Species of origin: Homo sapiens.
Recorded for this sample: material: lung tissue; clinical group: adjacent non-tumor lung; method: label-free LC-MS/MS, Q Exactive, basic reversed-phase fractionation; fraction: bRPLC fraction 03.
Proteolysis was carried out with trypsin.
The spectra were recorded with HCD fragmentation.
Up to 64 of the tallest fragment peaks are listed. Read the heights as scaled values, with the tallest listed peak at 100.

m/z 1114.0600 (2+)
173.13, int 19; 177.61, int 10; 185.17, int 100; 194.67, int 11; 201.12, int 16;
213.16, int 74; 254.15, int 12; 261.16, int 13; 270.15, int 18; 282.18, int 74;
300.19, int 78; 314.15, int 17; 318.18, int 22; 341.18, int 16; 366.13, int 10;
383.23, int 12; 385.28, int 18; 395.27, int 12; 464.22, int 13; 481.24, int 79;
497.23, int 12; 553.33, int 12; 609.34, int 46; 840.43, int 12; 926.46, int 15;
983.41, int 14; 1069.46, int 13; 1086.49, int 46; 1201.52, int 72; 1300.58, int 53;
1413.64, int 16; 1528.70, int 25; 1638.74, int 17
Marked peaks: 261.16 [y2], 318.18 [y3], 481.24 [y4], 609.34 [y5], 926.46 [y8], 1086.49 [y9], 1201.52 [y10], 1300.58 [y11], 213.16 [b2], 300.19 [b3], 464.22 [y4-NH3], 1069.46 [y9-NH3], 1638.74 [y14-NH3], 282.18 [b3-H2O], 395.27 [b4-H2O], 553.33 [b6-H2O], 185.17 [a2], 173.13 [int. SL-CO], 201.12 [int. SL]
Ranked matches:
1. LVSLSAQNLVDC(cam)STEKYGNK at M+1 90%
Matched intensity: 79%; Bonds covered: 10 of 19; From protein: Cathepsin S (CTSS, P25774); Protein positions: 159-178; Organism: Homo sapiens; Observed mass: 2226.105 Da (M+1 peak); Order taken from the database: L1-V2, L4-L9, S13-E15, N19-K20